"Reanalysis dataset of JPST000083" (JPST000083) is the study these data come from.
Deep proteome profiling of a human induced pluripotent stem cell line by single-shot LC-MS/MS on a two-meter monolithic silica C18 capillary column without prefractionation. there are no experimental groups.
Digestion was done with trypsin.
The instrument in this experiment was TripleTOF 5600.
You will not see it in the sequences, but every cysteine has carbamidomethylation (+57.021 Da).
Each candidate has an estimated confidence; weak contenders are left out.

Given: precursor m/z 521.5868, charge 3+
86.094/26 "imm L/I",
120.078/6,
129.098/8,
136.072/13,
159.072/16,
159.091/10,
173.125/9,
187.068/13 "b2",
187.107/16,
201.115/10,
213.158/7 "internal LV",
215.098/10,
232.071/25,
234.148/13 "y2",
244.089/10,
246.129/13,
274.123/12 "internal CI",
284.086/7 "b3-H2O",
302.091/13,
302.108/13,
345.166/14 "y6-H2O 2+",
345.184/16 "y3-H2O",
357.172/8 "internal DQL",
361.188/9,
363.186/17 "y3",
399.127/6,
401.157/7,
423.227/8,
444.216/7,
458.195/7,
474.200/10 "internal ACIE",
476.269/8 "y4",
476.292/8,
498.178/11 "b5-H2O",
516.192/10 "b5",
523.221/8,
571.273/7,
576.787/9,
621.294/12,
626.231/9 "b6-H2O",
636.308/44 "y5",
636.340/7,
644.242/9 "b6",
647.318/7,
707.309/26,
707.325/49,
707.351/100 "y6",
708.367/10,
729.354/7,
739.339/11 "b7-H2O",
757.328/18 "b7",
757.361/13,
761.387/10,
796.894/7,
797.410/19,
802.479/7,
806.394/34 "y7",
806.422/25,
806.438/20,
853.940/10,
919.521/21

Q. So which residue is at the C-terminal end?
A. Lysine, written K.

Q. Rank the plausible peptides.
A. GEDVDQLVACIESK
Certainty: very high, 99%

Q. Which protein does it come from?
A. Pyridoxal-dependent decarboxylase domain-containing protein 1 (PDXDC1, Q6P996), residues 472 to 485.

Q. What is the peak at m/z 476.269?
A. What appears at m/z 476.269 is y4, namely the last 4 residues (IESK), charge 1+.

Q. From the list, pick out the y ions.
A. y2, y3, y4, y5, y6 and y7.

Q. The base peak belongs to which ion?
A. The peak at m/z 707.351 is y6: the last 6 residues (ACIESK), charge 1+.